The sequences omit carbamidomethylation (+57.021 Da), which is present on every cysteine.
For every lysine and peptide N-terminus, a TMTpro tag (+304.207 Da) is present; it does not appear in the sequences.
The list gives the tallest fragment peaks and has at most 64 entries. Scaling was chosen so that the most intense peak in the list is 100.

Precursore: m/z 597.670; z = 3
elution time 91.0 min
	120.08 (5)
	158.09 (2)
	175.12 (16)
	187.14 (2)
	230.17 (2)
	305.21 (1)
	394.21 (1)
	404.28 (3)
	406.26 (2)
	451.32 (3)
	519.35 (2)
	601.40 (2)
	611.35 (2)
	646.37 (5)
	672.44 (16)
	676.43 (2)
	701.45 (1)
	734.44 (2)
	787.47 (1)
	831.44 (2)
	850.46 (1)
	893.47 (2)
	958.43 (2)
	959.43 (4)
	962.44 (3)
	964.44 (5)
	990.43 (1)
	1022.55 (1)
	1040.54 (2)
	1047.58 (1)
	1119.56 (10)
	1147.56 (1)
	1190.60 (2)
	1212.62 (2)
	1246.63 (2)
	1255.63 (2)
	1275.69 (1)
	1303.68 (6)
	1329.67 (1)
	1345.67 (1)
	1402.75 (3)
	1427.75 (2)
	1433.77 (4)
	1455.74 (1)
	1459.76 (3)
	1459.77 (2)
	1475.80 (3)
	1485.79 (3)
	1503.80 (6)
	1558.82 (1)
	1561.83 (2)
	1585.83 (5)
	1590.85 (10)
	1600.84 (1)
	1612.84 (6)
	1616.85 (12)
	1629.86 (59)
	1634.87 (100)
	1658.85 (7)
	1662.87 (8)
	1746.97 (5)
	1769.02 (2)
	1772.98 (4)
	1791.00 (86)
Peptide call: TLSQFTDALVTIR with a sodium ion in place of a proton (+21.982 Da) (unlocalised)
Probability: 0.90
Protein: [Pyruvate dehydrogenase (acetyl-transferring)] kinase isozyme 2, mitochondrial (Pdk2, Q64536); Location: 108-120; Species: Rattus norvegicus
Peaks accounted for: 120.08 (imm. F), 158.09 (y1-NH3), 175.12 (y1), 305.21 (whole tag), 406.26 (b1), 519.35 (b2), 601.40 (y5), 672.44 (y6), 734.44 (b4), 893.47 (y8-NH3), 1040.54 (y9-NH3), 1119.56 (b7), 1190.60 (b8), 1255.63 (y11-NH3), 1275.69 (a9), 1303.68 (b9), 1402.75 (b10), 1475.80 (a11), 1485.79 (b11-H2O), 1503.80 (b11), 1791.00 (prec)

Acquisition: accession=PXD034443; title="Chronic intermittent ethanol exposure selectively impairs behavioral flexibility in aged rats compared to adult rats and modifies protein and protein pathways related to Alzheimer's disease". The biological material was derived from Rattus norvegicus. Conditions of this sample: material: hippocampus; time: young adult (8 weeks old at start); tmt mix: ethanol gavage and water gavage rats; fraction: 14. The peptides result from digestion with trypsin. Instrument used: Q Exactive HF.